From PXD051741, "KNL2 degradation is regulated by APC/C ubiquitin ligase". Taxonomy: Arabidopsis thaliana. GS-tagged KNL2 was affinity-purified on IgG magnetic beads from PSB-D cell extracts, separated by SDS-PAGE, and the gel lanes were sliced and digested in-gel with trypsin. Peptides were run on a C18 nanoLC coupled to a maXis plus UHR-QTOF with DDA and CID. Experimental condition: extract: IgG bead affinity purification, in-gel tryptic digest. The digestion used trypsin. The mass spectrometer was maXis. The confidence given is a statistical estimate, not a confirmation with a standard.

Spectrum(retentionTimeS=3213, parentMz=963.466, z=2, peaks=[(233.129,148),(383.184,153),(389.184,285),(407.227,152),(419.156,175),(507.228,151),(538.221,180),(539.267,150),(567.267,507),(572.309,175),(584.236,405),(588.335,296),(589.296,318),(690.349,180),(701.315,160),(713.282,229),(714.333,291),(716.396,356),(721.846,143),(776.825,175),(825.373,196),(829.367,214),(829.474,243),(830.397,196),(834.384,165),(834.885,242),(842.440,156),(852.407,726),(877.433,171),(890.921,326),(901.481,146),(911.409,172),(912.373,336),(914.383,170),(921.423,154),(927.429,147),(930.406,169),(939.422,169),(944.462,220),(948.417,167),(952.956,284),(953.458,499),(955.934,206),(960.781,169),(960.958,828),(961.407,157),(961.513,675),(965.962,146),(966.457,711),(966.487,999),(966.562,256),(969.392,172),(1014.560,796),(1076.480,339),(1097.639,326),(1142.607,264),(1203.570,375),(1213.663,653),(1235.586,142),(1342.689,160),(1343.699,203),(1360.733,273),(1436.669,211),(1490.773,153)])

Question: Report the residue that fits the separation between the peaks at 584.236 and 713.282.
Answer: The gap amounts to 129.046; the matching residue is glutamate (E) at residue mass 129.043.

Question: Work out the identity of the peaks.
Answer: b_4-H2O at 419.16 | b_5 at 584.24 | y_5 at 588.34 | b_6 at 713.28 | y_6 at 716.40 | y_7 at 829.47 | b_8 at 912.37 | b_9 at 969.39 | y_9 at 1014.56 | y_10 at 1142.61 | y_11 at 1213.66 | y_12 at 1342.69 | y_12 13C at 1343.70

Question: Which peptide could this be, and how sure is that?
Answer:
  SDSFFEAQGQLQDLNVK	0.99

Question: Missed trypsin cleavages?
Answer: None.

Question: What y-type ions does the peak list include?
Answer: y5, y6, y7, y9, y10, y11 and y12.

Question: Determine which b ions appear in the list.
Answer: b5, b6, b8 and b9.